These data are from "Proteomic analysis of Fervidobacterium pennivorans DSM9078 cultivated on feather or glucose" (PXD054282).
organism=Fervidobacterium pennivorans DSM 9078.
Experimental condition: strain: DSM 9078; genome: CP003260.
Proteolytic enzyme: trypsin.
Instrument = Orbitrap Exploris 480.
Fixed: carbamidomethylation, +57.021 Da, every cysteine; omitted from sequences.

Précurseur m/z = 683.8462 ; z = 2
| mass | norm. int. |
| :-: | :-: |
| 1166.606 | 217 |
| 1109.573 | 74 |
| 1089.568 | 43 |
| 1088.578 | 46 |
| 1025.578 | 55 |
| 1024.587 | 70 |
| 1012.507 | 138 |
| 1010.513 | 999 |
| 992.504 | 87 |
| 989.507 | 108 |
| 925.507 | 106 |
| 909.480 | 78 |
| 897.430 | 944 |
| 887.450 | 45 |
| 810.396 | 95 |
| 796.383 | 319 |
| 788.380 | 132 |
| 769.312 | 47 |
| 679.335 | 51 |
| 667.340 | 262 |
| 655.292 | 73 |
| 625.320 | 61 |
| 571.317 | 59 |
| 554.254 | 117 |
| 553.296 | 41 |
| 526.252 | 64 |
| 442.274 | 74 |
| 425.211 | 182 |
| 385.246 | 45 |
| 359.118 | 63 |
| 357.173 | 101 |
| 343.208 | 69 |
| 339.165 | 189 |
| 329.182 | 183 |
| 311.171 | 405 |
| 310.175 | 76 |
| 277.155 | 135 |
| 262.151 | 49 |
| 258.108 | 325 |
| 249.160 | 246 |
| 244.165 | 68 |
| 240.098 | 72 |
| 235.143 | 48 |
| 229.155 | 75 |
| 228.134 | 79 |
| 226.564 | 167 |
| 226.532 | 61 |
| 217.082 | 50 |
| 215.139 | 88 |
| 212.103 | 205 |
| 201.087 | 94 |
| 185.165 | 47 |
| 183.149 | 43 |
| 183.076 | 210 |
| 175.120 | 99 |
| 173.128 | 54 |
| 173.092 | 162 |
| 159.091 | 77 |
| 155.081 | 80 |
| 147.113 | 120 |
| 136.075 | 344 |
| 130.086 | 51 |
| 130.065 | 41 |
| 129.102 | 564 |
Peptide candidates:
#1 EAGVLTELEYSR [99%]
Modifications: none; Chemical formula: C59H95N15O22; Calculated mass: 1365.6776 Da; Error: +0.2 ppm; Explained intensity: 56%; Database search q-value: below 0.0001; Order not fixed by the main ion series: E1-A2
Ion assignments: 136.075 -> imm(Y); 173.092 -> a2+; 175.120 -> y1+; 183.076 -> b2-H2O+; 201.087 -> b2+; 215.139 -> int(LT); 228.134 -> int(AGV); 240.098 -> b3-H2O+; 258.108 -> b3+; 262.151 -> y2+; 329.182 -> a4+; 339.165 -> b4-H2O+; 357.173 -> b4+; 425.211 -> y3+; 553.296 -> b6-H2O+; 554.254 -> y4+; 667.340 -> y5+; 796.383 -> y6+; 897.430 -> y7+; 992.504 -> y8-H2O+; 1010.513 -> y8+; 1109.573 -> y9+; 1166.606 -> y10+
Probably co-isolated: VKAPYDGAGSLTVYVTDYK, 3+, precursor 683.02. Ions: 147.113 -> y1+; 310.175 -> y2+; 526.252 -> y4+; 625.320 -> y5+; 788.380 -> y6+; 887.450 -> y7+